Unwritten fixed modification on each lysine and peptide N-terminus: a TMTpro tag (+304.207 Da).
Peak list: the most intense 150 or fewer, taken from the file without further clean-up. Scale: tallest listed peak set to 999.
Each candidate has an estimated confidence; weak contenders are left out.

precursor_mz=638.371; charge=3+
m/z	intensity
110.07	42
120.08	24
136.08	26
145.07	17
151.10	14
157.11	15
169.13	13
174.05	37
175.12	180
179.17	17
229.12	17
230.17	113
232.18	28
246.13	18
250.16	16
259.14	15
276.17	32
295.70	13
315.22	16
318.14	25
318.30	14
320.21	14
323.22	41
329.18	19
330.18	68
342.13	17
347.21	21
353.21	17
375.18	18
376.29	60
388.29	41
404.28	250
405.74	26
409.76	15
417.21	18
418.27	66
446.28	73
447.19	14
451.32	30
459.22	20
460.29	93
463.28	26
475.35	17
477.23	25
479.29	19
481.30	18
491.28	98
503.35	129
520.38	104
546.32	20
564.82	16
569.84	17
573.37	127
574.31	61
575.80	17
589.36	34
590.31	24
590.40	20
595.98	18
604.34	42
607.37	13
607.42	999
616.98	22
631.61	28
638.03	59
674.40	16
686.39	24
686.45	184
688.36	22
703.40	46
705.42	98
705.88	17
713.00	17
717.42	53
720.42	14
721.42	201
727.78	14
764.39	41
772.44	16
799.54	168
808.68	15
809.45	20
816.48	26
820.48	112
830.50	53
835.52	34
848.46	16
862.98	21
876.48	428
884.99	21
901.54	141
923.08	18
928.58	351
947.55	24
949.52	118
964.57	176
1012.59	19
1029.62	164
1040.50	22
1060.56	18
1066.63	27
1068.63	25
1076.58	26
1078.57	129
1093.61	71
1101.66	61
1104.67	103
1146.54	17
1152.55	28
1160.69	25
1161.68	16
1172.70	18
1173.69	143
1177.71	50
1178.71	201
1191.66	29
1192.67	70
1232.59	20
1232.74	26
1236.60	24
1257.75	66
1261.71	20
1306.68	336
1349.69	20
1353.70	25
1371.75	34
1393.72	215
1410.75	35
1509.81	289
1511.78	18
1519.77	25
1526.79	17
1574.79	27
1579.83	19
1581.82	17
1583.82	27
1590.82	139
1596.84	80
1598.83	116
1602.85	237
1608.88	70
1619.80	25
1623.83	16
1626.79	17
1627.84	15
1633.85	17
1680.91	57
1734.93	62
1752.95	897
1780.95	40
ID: VVW(diox)VEELDKR
Confidence: 80%
Other candidates: VVW(diox)VEEIDKR, 10%
Fragment matches, taking the likeliest candidate:
175.12: y1
607.42: y2
835.52: y4
418.27: y4²⁺
964.57: y5
1093.61: y6
1192.67: y7
1410.75: y8
705.88: y8²⁺
1509.81: y9
404.28: b1
503.35: b2
721.42: b3
820.48: b4
949.52: b5
1078.57: b6
1306.68: b8
157.11: y1-H2O
295.70: y2-NH3²⁺
705.42: y3-NH3
353.21: y3-NH3²⁺
409.76: y4-NH3²⁺
947.55: y5-NH3
1076.58: y6-NH3
1393.72: y8-NH3
703.40: b3-H2O
1060.56: b6-H2O
376.29: a1
475.35: a2
417.21: internal-VW(diox)V
447.19: internal-W(diox)VE

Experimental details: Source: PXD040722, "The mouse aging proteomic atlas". Species of origin: Mus musculus. Conditions of this sample: strain: C57BL/6J; genotype: wild type; mixed in run: ages 6, 15, 24 and 30 months. The protease used was trypsin. The spectra were recorded on Orbitrap Fusion Lumos.